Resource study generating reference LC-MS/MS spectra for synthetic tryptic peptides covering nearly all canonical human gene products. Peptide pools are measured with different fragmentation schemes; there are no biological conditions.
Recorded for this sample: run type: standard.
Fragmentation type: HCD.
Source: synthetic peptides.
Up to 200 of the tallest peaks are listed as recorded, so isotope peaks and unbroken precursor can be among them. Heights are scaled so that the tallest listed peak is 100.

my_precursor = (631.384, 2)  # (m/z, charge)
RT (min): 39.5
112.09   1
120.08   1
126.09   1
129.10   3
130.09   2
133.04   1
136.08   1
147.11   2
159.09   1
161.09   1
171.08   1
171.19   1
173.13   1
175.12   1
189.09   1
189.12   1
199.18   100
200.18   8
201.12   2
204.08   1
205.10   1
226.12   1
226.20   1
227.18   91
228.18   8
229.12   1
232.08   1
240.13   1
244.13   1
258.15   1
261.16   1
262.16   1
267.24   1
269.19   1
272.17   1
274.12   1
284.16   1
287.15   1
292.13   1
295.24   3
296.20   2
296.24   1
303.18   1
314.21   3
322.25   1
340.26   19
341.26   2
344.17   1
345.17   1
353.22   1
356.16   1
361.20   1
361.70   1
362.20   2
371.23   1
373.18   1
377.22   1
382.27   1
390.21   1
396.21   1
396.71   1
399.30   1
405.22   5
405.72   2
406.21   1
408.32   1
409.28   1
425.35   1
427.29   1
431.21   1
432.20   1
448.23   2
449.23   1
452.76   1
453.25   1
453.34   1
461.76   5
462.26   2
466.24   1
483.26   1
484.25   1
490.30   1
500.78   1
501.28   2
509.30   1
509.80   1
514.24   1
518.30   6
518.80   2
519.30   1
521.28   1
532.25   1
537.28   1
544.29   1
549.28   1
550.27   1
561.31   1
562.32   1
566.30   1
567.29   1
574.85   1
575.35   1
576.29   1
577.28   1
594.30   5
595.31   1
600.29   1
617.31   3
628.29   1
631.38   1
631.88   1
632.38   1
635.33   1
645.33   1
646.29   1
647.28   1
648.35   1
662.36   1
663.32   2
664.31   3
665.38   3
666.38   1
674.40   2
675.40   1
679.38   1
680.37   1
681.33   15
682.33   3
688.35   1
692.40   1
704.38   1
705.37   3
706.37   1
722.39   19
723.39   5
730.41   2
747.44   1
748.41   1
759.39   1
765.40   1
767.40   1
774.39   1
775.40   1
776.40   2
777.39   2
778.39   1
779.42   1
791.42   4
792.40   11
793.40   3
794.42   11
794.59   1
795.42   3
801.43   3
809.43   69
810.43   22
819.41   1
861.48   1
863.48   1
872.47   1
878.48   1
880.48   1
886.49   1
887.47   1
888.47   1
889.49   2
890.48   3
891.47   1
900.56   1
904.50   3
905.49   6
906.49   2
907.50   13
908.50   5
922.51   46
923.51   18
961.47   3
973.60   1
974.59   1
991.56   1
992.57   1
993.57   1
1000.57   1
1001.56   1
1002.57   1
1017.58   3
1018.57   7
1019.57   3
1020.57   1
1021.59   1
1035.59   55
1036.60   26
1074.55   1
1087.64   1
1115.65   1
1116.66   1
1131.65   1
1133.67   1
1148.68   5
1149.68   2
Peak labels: 147.11: y1; 261.16: y2; 362.20: y3; 518.30: y4; 722.39: y6; 809.43: y7; 405.22: y7²⁺; 922.51: y8; 461.76: y8²⁺; 1035.59: y9; 1148.68: y10; 574.85: y10²⁺; 227.18: b2; 340.26: b3; 453.34: b4; 900.56: b8; 1115.65: b10; 129.10: y1-H2O; 130.09: y1-NH3; 244.13: y2-NH3; 501.28: y4-NH3; 648.35: y5-NH3; 704.38: y6-H2O; 705.37: y6-NH3; 791.42: y7-H2O; 792.40: y7-NH3; 396.21: y7-H2O²⁺; 904.50: y8-H2O; 905.49: y8-NH3; 452.76: y8-H2O²⁺; 1017.58: y9-H2O; 1018.57: y9-NH3; 509.30: y9-H2O²⁺; 1131.65: y10-NH3; 322.25: b3-H2O; 199.18: a2; 425.35: a4; 173.13: internal LS-CO; 201.12: internal LS; 205.10: internal GF; 240.13: internal LSG-H2O; 258.15: internal LSG; 292.13: internal SGF; 296.20: internal LLS-H2O; 314.21: internal LLS; 361.20: internal GFR; 371.23: internal LLSG; 427.29: internal ILLS; 448.23: internal SGFR; 112.09: immonium R-NH3; 120.08: immonium F; 200.18: a2 13C; 228.18: b2 13C; 262.16: y2 13C; 341.26: b3 13C; 405.72: y7²⁺ 13C; 449.23: internal SGFR 13C; 453.25: y8-H2O²⁺ 13C; 462.26: y8²⁺ 13C; 509.80: y9-H2O²⁺ 13C; 519.30: y4 13C; 575.35: y10²⁺ 13C; 706.37: y6-NH3 13C; 723.39: y6 13C; 793.40: y7-NH3 13C; 810.43: y7 13C; 906.49: y8-NH3 13C; 923.51: y8 13C; 1019.57: y9-NH3 13C; 1020.57: y9-NH3 13C2; 1036.60: y9 13C; 1116.66: b10 13C; 1149.68: y10 13C
Matches:
1) IILLSGFRTNK (prob. 99%)
Modified residues: none
Chemical formula: C58H100N16O15
Calculated mass: 1260.7554 Da
Matched intensity: 81%
Bond coverage: 9 of 10
Observed mass: 1260.753 Da
Residues the ladder does not order: G6-F7